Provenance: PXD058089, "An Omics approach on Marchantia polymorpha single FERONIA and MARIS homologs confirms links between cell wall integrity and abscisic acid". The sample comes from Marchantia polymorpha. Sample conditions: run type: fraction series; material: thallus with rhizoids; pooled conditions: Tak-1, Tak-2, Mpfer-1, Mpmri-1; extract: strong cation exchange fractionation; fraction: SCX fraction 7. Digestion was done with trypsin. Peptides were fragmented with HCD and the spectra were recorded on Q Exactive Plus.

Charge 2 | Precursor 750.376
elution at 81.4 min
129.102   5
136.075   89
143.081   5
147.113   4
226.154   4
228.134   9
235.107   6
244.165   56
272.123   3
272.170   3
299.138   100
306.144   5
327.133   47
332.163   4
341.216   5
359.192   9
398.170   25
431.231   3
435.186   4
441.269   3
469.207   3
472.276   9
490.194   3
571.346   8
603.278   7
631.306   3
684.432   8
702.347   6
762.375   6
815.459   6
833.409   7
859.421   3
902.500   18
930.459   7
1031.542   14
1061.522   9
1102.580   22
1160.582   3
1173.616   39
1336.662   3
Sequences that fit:
#1 YYAAESMLVLDPK [confident, 99%]
Precursor neutral mass: 1498.737 Da
Peak assignments: y(1)-H2O (129.10) | Y immonium (136.08) | internal AA (143.08) | y(1) (147.11) | y(2)-H2O (226.15) | internal YA (235.11) | y(2) (244.17) | internal AAE (272.12) | a(2) (299.14) | internal YAA (306.14) | b(2) (327.13) | internal SML (332.16) | y(3) (359.19) | b(3) (398.17) | internal SMLV (431.23) | internal YAAE (435.19) | internal LVLD (441.27) | b(4) (469.21) | y(4) (472.28) | y(5) (571.35) | y(6) (684.43) | y(8) (902.50) | y(9) (1031.54) | y(10) (1102.58) | y(11) (1173.62)